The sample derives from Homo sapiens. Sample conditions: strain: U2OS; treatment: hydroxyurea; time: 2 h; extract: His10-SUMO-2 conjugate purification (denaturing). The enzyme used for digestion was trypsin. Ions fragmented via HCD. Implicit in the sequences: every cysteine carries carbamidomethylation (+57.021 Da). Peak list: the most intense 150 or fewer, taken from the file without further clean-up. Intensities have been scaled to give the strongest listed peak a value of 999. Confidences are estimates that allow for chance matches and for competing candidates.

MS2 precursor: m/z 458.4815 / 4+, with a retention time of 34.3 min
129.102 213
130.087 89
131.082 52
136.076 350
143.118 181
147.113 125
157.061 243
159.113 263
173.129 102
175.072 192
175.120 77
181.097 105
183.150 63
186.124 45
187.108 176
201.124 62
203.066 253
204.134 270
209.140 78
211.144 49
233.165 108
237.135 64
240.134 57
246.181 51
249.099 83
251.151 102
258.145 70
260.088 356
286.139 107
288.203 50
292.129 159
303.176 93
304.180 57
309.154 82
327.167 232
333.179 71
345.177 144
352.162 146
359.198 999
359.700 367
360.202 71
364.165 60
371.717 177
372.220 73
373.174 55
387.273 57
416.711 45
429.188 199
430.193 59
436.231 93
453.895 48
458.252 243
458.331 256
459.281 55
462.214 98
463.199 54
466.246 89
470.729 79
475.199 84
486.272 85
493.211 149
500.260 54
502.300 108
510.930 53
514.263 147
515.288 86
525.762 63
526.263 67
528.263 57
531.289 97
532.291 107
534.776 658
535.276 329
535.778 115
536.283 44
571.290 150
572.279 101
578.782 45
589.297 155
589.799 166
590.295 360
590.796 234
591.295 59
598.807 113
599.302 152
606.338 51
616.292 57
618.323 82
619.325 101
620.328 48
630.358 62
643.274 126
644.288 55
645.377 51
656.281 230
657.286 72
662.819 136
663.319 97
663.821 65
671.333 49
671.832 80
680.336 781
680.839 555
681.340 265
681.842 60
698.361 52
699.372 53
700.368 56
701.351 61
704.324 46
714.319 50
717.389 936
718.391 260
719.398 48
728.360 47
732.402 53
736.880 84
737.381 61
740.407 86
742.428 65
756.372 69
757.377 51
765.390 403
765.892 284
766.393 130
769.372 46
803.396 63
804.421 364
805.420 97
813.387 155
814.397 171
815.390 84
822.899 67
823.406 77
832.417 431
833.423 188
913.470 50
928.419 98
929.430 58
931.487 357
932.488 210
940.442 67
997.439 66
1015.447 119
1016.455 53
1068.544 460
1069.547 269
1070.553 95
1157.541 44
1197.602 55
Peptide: VSDGIYQHVDVREEGK, secure
Calculated mass: 1829.8908 Da | Matched intensity: 64% | Bond coverage: 13 of 15 | Measured neutral mass: 1829.897 Da
Annotated peaks: 359.198 y6 2+, 717.389 y6, 680.336 y11 2+, 534.776 y9 2+, 680.839 y11 2+ M+1, 1068.544 y9, 832.417 y7, 765.390 y13 2+, 359.700 y6 2+ M+1, 590.295 y10-NH3 2+, 931.487 y8, 260.088 internal SDG, 136.076 Imm-Y, 535.276 y9 2+ M+1, 765.892 y13 2+ M+1, 204.134 y2, 1069.547 y9 M+1, 681.340 y11 2+ M+2, 159.113 a2, 718.391 y6 M+1, 203.066 internal SD, 590.796 y10-NH3 2+ M+1, 129.102 y1-H2O, 932.488 y8 M+1, 429.188 internal YQH, 175.072 internal SD-CO, 833.423 y7 M+1, 187.108 b2, 814.397 b14 2+, 589.799 y10-H2O 2+, 292.129 internal YQ, 514.263 internal VREE, 352.162 internal HVD, 766.393 y13 2+ M+2, 147.113 y1, 535.778 y9 2+ M+2, 598.807 y10 2+, 286.139 internal DGI, 1070.553 y9 M+2, 130.087 y1-NH3, 466.246 y8 2+, 736.880 y12 2+, 815.390 y7-NH3, 618.323 y5, 671.832 y11-H2O 2+ M+1, 209.140 internal HV-CO, 823.406 y14 2+ M+1, 333.179 y3, 360.202 y6 2+ M+2, 822.899 y14 2+, 526.263 y9-NH3 2+, 237.135 internal HV, 737.381 y12 2+ M+1, 681.842 y11 2+ M+3, 591.295 y10-NH3 2+ M+2, 430.193 internal YQH M+1, 700.368 y6-NH3, 373.174 internal SDGI, 913.470 y8-H2O, 671.333 y11-H2O 2+, 453.895 y11 3+, 719.398 y6 M+2, 728.360 y12-NH3 2+, 186.124 y2-H2O, 416.711 y7 2+, 536.283 y9 2+ M+3